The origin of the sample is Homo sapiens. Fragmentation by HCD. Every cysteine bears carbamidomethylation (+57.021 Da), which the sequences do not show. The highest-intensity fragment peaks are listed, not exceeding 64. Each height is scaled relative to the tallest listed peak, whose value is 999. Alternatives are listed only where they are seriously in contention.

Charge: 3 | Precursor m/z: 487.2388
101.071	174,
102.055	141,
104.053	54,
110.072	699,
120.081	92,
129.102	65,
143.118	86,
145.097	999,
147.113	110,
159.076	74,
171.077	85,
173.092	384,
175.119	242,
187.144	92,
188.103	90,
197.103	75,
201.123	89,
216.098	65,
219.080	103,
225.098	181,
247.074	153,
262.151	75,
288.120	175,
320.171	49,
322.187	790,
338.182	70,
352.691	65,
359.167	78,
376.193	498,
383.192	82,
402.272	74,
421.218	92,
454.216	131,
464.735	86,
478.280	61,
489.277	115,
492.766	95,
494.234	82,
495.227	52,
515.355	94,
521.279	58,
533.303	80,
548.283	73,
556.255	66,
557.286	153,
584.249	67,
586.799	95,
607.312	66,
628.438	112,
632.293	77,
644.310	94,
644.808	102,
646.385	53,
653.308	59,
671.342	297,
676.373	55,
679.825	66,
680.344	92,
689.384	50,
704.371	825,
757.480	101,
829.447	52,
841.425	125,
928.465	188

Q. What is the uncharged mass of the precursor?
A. The calculation (m/z − 1.00728) × 3 returns 1458.695 Da.

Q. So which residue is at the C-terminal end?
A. Arginine, i.e. R.

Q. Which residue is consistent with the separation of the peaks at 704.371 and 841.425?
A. Gap: 137.054 | Match: histidine (H) | Residue mass: 137.059

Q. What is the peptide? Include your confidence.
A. TADMISHPLGDFR
ID confidence: 0.99

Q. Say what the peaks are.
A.
a2: 145.10
y6: 704.37
y2: 322.19
imm(H): 110.07
b2: 173.09
y1: 175.12
y8: 928.47
internal-SH: 225.10
b3: 288.12
internal-DM: 247.07
y7: 841.43
internal-DM-CO: 219.08
y11 2+ isotope: 644.81
y10 2+: 586.80
y11 2+: 644.31
imm(F): 120.08
y7 2+: 421.22
internal-IS: 201.12
y8 2+: 464.74
y4: 494.23
internal-PLGD: 383.19
internal-SH-CO: 197.10
internal-ISH: 338.18
y12 2+: 679.83
y5: 607.31
y6 2+: 352.69
y9 2+: 521.28
imm(M): 104.05
internal-ISH-H2O: 320.17